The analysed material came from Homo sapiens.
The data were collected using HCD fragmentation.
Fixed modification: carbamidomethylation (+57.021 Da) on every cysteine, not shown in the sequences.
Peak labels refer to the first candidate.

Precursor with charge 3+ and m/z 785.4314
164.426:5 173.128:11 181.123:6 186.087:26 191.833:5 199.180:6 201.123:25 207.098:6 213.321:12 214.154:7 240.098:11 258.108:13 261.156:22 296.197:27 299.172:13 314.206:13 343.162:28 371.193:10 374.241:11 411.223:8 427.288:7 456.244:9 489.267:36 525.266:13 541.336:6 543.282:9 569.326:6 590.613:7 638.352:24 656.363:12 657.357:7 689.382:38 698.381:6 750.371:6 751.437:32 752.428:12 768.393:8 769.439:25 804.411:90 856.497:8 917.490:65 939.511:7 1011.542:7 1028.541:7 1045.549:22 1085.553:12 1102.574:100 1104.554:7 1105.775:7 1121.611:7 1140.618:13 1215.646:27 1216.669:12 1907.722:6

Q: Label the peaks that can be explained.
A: y2+ +NK 261.16 | y3+ +L 374.24 | y4+ +D 489.27 | y6+ +TV 689.38 | y7+ +D 804.41 | y8+ +L 917.49 | y9+ +Q 1045.55 | y10+ +G 1102.57 | y11+ +L 1215.65 | b2+ +LS 201.12 | b3+ +I 314.21 | b4+ +I 427.29 | b5+ +N 541.34 | b6+ +D 656.36 | b7+ +L 769.44 | y10-NH3+ 1085.55 | y10-NH3++ 543.28 | b3-H2O+ 296.20 | b6-H2O+ 638.35 | b7-H2O+ 751.44 | b7-NH3+ 752.43 | b10-H2O+ 1121.61 | a2+ 173.13 | int(GQ) 186.09 | int(EQ-H2O) 240.10 | int(EQ) 258.11 | int(QLG) 299.17 | int(IND) 343.16 | int(LEQ) 371.19 | int(IIND) 456.24

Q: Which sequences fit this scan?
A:
- LSIINDLLEQLGQLDTVDLNK (confident, 99%)

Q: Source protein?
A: Laminin subunit gamma-1 (LAMC1, P11047), residues 1514 to 1534.